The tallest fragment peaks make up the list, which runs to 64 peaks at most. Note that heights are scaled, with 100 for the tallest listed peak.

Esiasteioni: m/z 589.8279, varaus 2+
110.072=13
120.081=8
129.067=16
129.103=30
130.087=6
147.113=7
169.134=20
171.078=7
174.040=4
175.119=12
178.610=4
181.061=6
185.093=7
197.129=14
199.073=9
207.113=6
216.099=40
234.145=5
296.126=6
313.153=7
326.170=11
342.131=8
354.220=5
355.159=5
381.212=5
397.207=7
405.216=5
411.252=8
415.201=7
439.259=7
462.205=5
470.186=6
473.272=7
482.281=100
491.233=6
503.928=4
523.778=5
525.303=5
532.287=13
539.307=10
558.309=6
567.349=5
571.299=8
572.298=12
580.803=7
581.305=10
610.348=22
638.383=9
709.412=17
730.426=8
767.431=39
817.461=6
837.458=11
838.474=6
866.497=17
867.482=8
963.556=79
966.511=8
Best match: TNPVELKYSK - very high, 99%
Modified residues: none
Precursor error: +5.9 ppm
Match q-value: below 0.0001
Protein match: Glycine cleavage system H protein (gcvH, A0A8S0VYB5)
Protein's organism: Acididesulfobacillus acetoxydans
Residues the ladder does not order: none
Peaks accounted for:
- 129.103: y1-H2O
- 130.087: y1-NH3
- 147.113: y1
- 169.134: int(PV-CO)
- 197.129: int(PV)
- 199.073: b2-NH3
- 216.099: b2
- 234.145: y2
- 296.126: b3-NH3
- 313.153: b3
- 326.170: int(PVE)
- 397.207: y3
- 439.259: int(PVEL)
- 473.272: y8-H2O²⁺
- 482.281: y8²⁺
- 525.303: y4
- 539.307: y9²⁺
- 567.349: int(PVELK)
- 581.305: precursor-NH3²⁺
- 638.383: y5
- 767.431: y6
- 866.497: y7
- 963.556: y8

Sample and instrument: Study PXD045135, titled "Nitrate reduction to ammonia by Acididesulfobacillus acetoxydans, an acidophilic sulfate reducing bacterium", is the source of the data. Organism: Acididesulfobacillus acetoxydans. Sample details: strain: DSM 29876; material: cells; medium: anoxic basal medium with glycerol and yeast extract; time: mid-exponential phase; treatment: nitrate as electron acceptor (20 mM nitrate). Enzyme used for proteolysis: trypsin. Instrument: Orbitrap Exploris 480 (fragmentation by HCD).